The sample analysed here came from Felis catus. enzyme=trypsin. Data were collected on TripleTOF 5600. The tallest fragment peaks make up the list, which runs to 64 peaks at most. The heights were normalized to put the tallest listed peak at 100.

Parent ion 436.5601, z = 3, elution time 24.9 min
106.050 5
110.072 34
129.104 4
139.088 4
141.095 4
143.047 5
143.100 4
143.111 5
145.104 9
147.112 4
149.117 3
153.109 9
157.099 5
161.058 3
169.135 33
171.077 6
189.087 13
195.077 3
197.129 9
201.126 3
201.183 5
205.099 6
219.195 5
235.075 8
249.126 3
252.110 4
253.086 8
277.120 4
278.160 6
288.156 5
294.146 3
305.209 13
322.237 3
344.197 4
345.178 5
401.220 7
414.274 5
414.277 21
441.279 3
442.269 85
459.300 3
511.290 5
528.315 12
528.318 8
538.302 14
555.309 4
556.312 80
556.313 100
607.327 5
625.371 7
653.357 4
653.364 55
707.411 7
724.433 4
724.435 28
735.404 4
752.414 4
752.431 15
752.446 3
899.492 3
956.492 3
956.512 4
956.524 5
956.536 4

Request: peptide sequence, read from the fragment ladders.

The precursor's neutral mass is 1306.658 Da, given m/z 436.5601 and charge 3+.

b ladder from the N-terminus, baseline proton = 1.007:
b1 442.269: +441.262 = H with the terminal +304.21
b2 556.313: +114.044 = N
b3 653.364: +97.051 = P
b4 752.431: +99.067 = V
b5 899.492: +147.061 = F
b6 956.524: +57.032 = G
From the last b ion to the whole peptide (MH+, less water): 333.13 = maybe F + W, or M(+15.99) + W; order not shown

Result: (itraq8)-HNPVFG<333.13>, incomplete where a mass is shown.

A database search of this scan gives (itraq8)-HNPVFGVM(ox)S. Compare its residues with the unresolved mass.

VM(ox)S weighs 333.136, for the gap of 333.13.
The whole peptide comes to 1306.665 Da, against 1306.658 measured.

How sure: 99%
Peak labels: 556.313 is b2 | 442.269 is b1 | 653.364 is b3 | 110.072 is immonium H | 724.435 is a4 | 414.277 is a1 | 752.431 is b4 | 538.302 is b2-18 | 189.087 is y2-64 | 197.129 is internal-PV | 235.075 is y2-18 | 253.086 is y2 | 528.318 is a2 | 625.371 is a3 | 401.220 is internal-PVFG | 205.099 is internal-FG | 345.178 is y4-64 | 956.524 is b6 | 288.156 is y3-64 | 106.050 is y1 | 735.404 is b4-17 | 344.197 is internal-PVF | 899.492 is b5